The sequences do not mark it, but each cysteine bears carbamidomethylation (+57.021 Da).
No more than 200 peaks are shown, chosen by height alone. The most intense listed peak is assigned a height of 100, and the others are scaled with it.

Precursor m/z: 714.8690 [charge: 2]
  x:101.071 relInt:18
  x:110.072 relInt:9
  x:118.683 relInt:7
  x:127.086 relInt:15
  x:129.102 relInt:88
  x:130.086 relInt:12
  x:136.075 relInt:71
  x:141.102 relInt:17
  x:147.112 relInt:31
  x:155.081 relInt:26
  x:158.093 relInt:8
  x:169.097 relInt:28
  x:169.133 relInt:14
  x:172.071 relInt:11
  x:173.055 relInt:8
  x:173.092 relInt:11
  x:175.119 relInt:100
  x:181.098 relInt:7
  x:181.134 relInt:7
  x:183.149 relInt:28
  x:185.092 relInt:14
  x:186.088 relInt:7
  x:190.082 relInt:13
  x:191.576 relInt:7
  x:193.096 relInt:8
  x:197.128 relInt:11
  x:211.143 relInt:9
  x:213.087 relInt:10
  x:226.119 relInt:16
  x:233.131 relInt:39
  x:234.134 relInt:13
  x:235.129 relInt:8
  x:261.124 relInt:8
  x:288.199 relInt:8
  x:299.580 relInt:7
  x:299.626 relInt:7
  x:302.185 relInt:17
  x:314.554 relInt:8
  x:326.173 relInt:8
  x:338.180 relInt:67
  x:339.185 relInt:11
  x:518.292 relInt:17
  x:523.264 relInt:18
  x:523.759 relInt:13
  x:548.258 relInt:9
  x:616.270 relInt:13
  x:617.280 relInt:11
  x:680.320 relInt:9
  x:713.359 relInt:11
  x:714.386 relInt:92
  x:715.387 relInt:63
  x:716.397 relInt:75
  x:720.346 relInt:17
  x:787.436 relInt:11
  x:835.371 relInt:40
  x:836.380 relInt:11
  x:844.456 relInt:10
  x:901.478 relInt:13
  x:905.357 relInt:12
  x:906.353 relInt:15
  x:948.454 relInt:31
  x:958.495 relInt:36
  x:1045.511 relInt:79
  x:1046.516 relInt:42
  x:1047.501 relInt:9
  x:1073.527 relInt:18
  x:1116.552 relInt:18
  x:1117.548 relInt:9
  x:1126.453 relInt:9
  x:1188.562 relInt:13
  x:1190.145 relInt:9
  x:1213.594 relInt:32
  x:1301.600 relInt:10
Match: KSPAPLDSDTLER
Confidence: 0.99
Other contenders: none found
Precursor error: -1.5 ppm | Share of listed intensity explained: 27% | Backbone bonds with an ion: 8 of 12 | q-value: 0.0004 | Protein match: MI domain-containing protein (PHATRDRAFT_47943, B7G5G1) | Protein positions: 973-985 | Observed mass: 1427.723 Da | Residues the ladder does not order: K1-S2, S8-D9, T10-E12
Ions assigned: 175.12 y1, 518.29 y4, 720.35 y6, 835.37 y7, 948.45 y8, 1045.51 y9, 523.26 y9^2, 1116.55 y10, 1213.59 y11, 158.09 y1-NH3, 836.38 y7 13C, 1046.52 y9 13C, 1117.55 y10 13C

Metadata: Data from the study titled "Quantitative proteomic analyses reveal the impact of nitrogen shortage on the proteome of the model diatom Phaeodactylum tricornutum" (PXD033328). Organism(s): Phaeodactylum tricornutum. Sample conditions: strain: Pt1 CCMP2561; material: cells; time: 7 days. Proteins were cut into peptides with trypsin. The measurements used Q Exactive HF as the mass spectrometer and HCD for fragmentation.